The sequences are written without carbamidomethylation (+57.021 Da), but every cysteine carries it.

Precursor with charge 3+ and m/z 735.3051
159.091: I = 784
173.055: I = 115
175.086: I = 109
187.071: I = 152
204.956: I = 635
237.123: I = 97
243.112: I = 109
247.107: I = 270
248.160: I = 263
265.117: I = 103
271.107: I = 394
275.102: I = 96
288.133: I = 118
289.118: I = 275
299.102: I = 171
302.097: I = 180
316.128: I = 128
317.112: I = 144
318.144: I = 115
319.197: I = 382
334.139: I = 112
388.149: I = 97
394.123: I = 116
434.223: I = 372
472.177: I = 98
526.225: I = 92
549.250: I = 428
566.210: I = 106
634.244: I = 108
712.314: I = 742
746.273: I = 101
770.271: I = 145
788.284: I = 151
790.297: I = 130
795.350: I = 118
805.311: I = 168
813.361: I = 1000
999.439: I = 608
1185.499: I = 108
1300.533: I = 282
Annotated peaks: 248.160 is y2 +TK, 319.197 is y3 +A, 434.223 is y4 +D, 549.250 is y5 +D, 712.314 is y6 +Y, 813.361 is y7 +T, 999.439 is y8 +W, 1185.499 is y10 +GE, 1300.533 is y11 +D, 334.139 is b2 +(ac)-QY, 634.244 is b5 +AND, 805.311 is b7 +NG, 795.350 is y7-H2O, 316.128 is b2-H2O, 317.112 is b2-NH3, 388.149 is b3-NH3, 788.284 is b7-NH3, 173.055 is int(DG), 187.071 is int(GE), 237.123 is int(TY-CO), 247.107 is int(TY-H2O), 265.117 is int(TY), 288.133 is int(WT), 302.097 is int(DGE), 394.123 is int(YDD), 159.091 is imm. W
Interpretation: (ac)-QYANDNGVDGEWTYDDATK
ID confidence: 60%

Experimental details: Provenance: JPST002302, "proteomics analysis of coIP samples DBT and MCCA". The sample comes from Mus musculus. Sample conditions: genotype: wild type; treatment: IgG control pull-down. Proteolysis: trypsin. Instrument and fragmentation method: Q Exactive, HCD.